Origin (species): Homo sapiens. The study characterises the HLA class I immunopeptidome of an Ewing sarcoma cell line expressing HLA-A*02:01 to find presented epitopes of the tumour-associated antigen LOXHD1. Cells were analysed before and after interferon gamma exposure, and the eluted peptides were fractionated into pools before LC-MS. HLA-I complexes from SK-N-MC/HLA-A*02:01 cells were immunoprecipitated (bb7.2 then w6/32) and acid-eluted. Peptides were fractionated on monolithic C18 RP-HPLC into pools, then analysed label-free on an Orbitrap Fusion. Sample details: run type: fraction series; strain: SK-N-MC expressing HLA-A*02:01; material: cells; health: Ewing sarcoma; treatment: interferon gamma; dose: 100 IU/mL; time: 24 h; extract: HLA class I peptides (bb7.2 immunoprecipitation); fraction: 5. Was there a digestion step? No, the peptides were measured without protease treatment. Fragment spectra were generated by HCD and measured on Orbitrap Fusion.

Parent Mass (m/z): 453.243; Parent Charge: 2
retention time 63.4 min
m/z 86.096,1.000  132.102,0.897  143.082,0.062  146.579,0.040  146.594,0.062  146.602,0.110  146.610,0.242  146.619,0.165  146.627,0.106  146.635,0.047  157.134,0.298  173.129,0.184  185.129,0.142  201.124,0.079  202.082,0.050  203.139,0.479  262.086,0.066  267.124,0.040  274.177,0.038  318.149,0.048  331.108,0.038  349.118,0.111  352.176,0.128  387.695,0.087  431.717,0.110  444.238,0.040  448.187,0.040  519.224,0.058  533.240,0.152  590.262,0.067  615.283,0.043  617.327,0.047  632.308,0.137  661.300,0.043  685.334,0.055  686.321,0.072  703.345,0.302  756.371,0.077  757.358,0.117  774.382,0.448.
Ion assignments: {"y1": 132.102, "y2": 203.139, "y3": 274.177, "b4": 533.240, "b4 2+": 267.124, "b5": 632.308, "b6": 703.345, "b6 2+": 352.176, "b7": 774.382, "b7 2+": 387.695, "y2-H2O": 185.129, "b5-NH3": 615.283, "b6-H2O": 685.334, "b6-NH3": 686.321, "b7-H2O": 756.371, "b7-NH3": 757.358, "precursor-H2O 2+": 444.238, "internal AA": 143.082, "imm(L/I)": 86.096}
Peptide call: KEM(ox)QVAAL
ID confidence: tentative
Alternative assignments: ALSNM(ox)VAAL [doubtful]
The fragments do not clearly separate these candidates.